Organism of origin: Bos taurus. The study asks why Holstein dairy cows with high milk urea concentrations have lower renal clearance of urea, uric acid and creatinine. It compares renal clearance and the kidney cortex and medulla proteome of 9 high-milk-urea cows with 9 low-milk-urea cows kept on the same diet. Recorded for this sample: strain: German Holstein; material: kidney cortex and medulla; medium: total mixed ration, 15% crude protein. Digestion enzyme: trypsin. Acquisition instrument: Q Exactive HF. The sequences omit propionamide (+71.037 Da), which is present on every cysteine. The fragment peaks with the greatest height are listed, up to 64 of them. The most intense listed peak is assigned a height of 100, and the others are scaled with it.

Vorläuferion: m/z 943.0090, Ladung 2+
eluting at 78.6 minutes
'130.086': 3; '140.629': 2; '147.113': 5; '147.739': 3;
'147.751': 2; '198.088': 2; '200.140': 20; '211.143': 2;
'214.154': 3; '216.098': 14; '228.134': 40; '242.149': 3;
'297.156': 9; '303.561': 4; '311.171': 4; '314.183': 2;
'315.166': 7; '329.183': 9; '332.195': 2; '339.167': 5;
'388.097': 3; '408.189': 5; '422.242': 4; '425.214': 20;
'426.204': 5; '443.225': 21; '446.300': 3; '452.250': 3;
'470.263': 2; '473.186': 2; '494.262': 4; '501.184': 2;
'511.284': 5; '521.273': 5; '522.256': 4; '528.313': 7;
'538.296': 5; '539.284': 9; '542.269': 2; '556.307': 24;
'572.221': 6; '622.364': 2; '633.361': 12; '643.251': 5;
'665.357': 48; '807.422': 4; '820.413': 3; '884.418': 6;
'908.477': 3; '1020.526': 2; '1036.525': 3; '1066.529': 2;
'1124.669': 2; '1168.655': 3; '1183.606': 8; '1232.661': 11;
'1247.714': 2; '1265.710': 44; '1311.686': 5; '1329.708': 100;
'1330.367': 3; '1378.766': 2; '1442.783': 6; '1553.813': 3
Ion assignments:
  147.113 y1 +K
  446.300 y4 +SLV
  807.422 y7 +VM[Oxidation]D
  908.477 y8 +T
  1036.525 y9 +Q
  1232.661 y11 +PV
  1329.708 y12 +P
  665.357 y12++
  1442.783 y13 +L
  228.134 b2 +NL
  315.166 b3 +S
  443.225 b4 +Q
  556.307 b5 +L
  130.086 y1-NH3
  1168.655 y11-CH4SO
  1265.710 y12-CH4SO
  1311.686 y12-H2O
  633.361 y12-CH4SO++
  1553.813 y14-NH3
  297.156 b3-H2O
  425.214 b4-H2O
  426.204 b4-NH3
  538.296 b5-H2O
  539.284 b5-NH3
  200.140 a2
  528.313 a5
  198.088 internal SQ-H2O
  211.143 internal LP
  214.154 internal QL-CO
  216.098 internal SQ
  242.149 internal QL
  311.171 internal LSQ-H2O
  329.183 internal LSQ
  422.242 internal PPVQ
Candidates: {"NLSQLPPVQTVM[Oxidation]DSLVK": 0.99}
Elemental formula: C82H141N21O27S; Measured neutral mass: 1884.003 Da; Order taken from the database: N1-L2, P7-V8, V11-D13, S14-V16